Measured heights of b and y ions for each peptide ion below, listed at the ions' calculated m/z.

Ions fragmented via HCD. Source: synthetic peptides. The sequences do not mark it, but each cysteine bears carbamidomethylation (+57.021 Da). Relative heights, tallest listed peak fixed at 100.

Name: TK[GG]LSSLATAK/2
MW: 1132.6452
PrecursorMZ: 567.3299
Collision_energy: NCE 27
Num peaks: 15
147.113 14 y_1
218.150 8 y_2
319.198 8 y_3
344.193 29 b_2
390.235 5 y_4
457.277 16 b_3
503.319 2 y_5
516.806 18 y_9^2+
544.309 3 b_4
590.351 7 y_6
677.383 46 y_7
744.425 6 b_6
790.467 100 y_8
815.462 6 b_7
916.510 4 b_8

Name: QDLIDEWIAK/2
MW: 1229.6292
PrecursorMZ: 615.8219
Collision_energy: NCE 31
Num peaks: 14
147.113 22 y_1
218.150 41 y_2
244.093 36 b_2
331.234 20 y_3
357.177 22 b_3
437.737 3 y_7^2+
517.313 20 y_4
585.288 1 b_5
646.356 27 y_5
714.330 2 b_6
761.383 100 y_6
874.467 45 y_7
987.551 25 y_8
1102.578 8 y_9

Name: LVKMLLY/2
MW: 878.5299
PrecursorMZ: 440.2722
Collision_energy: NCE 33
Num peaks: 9
182.081 100 y_1
213.160 10 b_2
295.165 11 y_2
341.255 11 b_3
472.295 23 b_4
585.379 34 b_5
667.385 31 y_5
698.463 9 b_6
766.453 8 y_6

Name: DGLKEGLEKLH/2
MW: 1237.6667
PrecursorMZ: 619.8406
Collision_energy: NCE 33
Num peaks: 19
156.077 100 y_1
173.056 3 b_2
269.161 17 y_2
286.140 4 b_3
397.256 4 y_3
477.274 18 y_8^2+
526.298 3 y_4
533.816 5 y_9^2+
542.306 4 b_10^2+
543.277 7 b_5
562.327 23 y_10^2+
600.299 4 b_6
696.404 12 y_6
713.383 2 b_7
825.446 17 y_7
842.425 4 b_8
953.541 5 y_8
970.520 6 b_9
1083.604 11 b_10

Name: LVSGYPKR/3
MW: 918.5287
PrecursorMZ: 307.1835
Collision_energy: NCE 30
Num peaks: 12
175.119 35 y_1
200.637 13 y_3^2+
213.160 3 b_2
282.169 10 y_4^2+
303.214 7 y_2
310.679 7 y_5^2+
354.195 24 y_6^2+
400.267 100 y_3
403.730 2 y_7^2+
563.330 11 y_4
620.352 27 y_5
707.383 38 y_6

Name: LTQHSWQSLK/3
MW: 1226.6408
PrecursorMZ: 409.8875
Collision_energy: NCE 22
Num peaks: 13
147.113 6 y_1
215.139 10 b_2
240.632 1 b_4^2+
260.197 2 y_2
347.229 5 y_3
374.703 2 y_6^2+
443.233 16 y_7^2+
475.287 5 y_4
507.262 13 y_8^2+
557.786 100 y_9^2+
661.367 4 y_5
748.399 8 y_6
885.458 8 y_7

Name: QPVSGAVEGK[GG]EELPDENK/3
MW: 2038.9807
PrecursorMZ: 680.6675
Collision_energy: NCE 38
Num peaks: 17
147.113 8 y_1
226.119 14 b_2
261.156 26 y_2
301.643 4 y_5^2+
325.187 3 b_3
390.198 14 y_3
412.219 2 b_4
505.225 12 y_4
602.278 100 y_5
608.296 2 y_9^2+
715.362 19 y_6
825.410 11 b_9
844.405 11 y_7
973.447 15 y_8
1215.585 2 y_9
1272.607 5 y_10
1401.649 2 y_11

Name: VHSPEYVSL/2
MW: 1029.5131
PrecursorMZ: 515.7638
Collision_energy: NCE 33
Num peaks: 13
110.071 3 H immonium
132.102 45 y_1
219.134 100 y_2
237.135 29 b_2
318.202 1 y_3
324.167 34 b_3
357.166 2 b_6^2+
450.217 3 b_8^2+
550.262 28 b_5
713.325 62 b_6
794.393 20 y_7
812.394 25 b_7
899.426 4 b_8

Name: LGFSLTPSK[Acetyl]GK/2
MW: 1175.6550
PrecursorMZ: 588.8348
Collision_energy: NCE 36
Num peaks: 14
147.113 1 y_1
171.113 11 b_2
204.134 6 y_2
279.666 2 y_5^2+
318.181 5 b_3
374.240 17 y_3
405.213 4 b_4
461.272 14 y_4
558.325 100 y_5
659.372 42 y_6
772.456 13 y_7
859.488 22 y_8
1006.557 2 y_9
1063.578 7 y_10

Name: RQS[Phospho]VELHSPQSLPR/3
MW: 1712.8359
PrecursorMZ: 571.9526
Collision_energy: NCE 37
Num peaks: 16
175.119 5 y_1
272.172 8 y_2
285.167 6 b_2
349.203 16 y_6^2+
385.256 3 y_3
392.719 2 y_7^2+
461.249 6 y_8^2+
465.713 8 b_7^2+
472.288 20 y_4
517.791 1 y_9^2+
600.346 17 y_5
680.276 15 b_5
697.399 100 y_6
784.431 48 y_7
793.360 22 b_6
921.490 6 y_8

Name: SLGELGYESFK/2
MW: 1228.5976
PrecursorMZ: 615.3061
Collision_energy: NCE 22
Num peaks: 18
147.113 2 y_1
201.123 51 b_2
258.145 9 b_3
294.181 2 y_2
381.213 6 y_3
387.187 23 b_4
422.216 2 y_7^2+
500.271 14 b_5
515.248 7 y_9^2+
557.293 2 b_6
571.790 5 y_10^2+
673.319 8 y_5
720.356 71 b_7
730.341 62 y_6
843.425 41 y_7
849.399 1 b_8
972.467 8 y_8
1029.489 100 y_9

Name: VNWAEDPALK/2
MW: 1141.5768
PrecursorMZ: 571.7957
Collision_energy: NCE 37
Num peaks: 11
147.113 9 y_1
214.119 27 b_2
260.197 20 y_2
331.234 6 y_3
400.198 3 b_3
428.287 100 y_4
543.314 8 y_5
672.356 11 y_6
743.393 20 y_7
929.473 8 y_8
1043.516 1 y_9

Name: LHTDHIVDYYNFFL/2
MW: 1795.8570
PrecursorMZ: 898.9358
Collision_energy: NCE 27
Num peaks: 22
132.102 1 y_1
251.150 8 b_2
279.170 23 y_2
352.198 2 b_3
426.239 4 y_3
466.235 6 b_8^2+
467.225 2 b_4
540.282 2 y_4
547.767 17 b_9^2+
604.284 5 b_5
629.299 21 b_10^2+
686.320 100 b_11^2+
717.368 10 b_6
759.854 66 b_12^2+
816.436 15 b_7
833.388 13 b_13^2+
931.463 13 b_8
1094.526 20 b_9
1257.590 21 b_10
1371.633 26 b_11
1518.701 16 b_12
1546.721 1 y_12